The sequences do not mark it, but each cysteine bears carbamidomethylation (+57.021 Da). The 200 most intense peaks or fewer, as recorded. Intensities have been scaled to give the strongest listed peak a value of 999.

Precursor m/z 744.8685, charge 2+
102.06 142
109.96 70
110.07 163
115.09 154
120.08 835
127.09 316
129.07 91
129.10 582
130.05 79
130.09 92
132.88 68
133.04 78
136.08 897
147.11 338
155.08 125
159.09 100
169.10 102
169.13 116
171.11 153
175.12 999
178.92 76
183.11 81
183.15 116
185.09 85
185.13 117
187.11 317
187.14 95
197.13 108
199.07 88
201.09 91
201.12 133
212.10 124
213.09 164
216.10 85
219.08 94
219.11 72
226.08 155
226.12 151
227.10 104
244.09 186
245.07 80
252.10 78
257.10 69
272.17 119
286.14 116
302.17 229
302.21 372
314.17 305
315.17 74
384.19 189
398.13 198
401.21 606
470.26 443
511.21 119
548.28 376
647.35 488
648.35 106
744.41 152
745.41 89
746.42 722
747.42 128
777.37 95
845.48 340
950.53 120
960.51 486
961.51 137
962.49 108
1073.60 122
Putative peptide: ENGDLDVVVFPER [0.99]
Formula: C65H101N17O23; Precursor mass error: -2.1 ppm; Bond coverage: 8 of 12; Species: Phaeodactylum tricornutum; Order not shown by the fragments: E1-N2, G3-D4, P11-E12
Labelled peaks:
ion	m/z
y1+	175.12
y3+	401.21
y4+	548.28
y5+	647.35
y7+	845.48
y8+	960.51
y9+	1073.60
b2+	244.09
y3-NH3+	384.19
b2-H2O+	226.08
b4-H2O+	398.13
b5-H2O+	511.21
a1+	102.06
a2+	216.10
internal PE	227.10
internal GDL	286.14
internal DVV	314.17
Imm-F	120.08
internal DVV iso1	315.17
y5+ iso1	648.35
y8+ iso1	961.51

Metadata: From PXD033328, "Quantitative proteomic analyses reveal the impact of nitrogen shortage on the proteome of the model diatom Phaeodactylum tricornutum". Biological source: Phaeodactylum tricornutum. 20 µg protein stacked in NuPAGE gel, in-gel trypsin digestion, tip-based strong cation exchange into 4 fractions, C18 desalting; nanoLC (Reprosil C18, 140 min gradient) on Q Exactive HF, data-dependent MS/MS. Sample details: strain: Pt1 CCMP2561; material: cells; time: 7 days. Proteolytic enzyme: trypsin. Setup: Q Exactive HF, HCD.